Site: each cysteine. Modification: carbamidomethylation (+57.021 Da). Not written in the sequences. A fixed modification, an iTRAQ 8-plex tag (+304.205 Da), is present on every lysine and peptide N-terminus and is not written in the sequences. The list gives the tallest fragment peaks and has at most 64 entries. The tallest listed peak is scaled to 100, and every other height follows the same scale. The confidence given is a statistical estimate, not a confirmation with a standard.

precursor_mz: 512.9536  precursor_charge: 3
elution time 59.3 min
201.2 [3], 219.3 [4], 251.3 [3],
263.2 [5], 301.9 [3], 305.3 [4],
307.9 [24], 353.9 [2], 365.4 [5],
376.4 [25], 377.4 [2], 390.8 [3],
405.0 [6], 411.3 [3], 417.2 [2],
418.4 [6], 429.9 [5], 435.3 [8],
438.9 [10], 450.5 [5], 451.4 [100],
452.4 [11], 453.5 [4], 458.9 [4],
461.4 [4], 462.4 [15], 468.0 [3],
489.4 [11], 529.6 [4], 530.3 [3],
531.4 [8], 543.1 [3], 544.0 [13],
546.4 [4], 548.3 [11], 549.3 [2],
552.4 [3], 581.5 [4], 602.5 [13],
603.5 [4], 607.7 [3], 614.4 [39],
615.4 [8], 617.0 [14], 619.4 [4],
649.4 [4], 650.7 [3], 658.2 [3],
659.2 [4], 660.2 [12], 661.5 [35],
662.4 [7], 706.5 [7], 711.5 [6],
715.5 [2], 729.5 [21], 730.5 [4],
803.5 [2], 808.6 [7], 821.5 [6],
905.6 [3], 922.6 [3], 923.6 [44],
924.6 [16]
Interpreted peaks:
- 307.9: y2^2
- 376.4: b1
- 377.4: b1 M+1
- 438.9: y4^2
- 451.4: y1
- 452.4: y1 M+1
- 462.4: b6^2
- 489.4: b2
- 544.0: b7^2
- 546.4: b3
- 581.5: y7^2
- 614.4: y2
- 615.4: y2 M+1
- 661.5: b4
- 662.4: b4 M+1
- 711.5: y3-18
- 729.5: y3
- 730.5: y3 M+1
- 808.6: b5
- 905.6: b6-18
- 923.6: b6
- 924.6: b6 M+1
Putative peptide: ALGDFDYK [0.99]
Mods: only the fixed ones
Chemical formula: C57[13C]14H109N15[15N]2O20
Share of listed intensity explained: 67%
Cleavages seen: 7 of 7
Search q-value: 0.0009
Protein: Protein phosphatase 1A (Ppm1a, P20650)
Residues: 196-203
Measured neutral mass: 1535.839 Da
Order not shown by the fragments: none

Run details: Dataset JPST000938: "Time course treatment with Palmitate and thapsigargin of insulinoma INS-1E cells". Material from Rattus rattus was analysed. Digestion protease: trypsin. Fragmentation by CID; spectra measured on LTQ Orbitrap Velos. Fragment masses are of low resolution, good to about 0.5 m/z.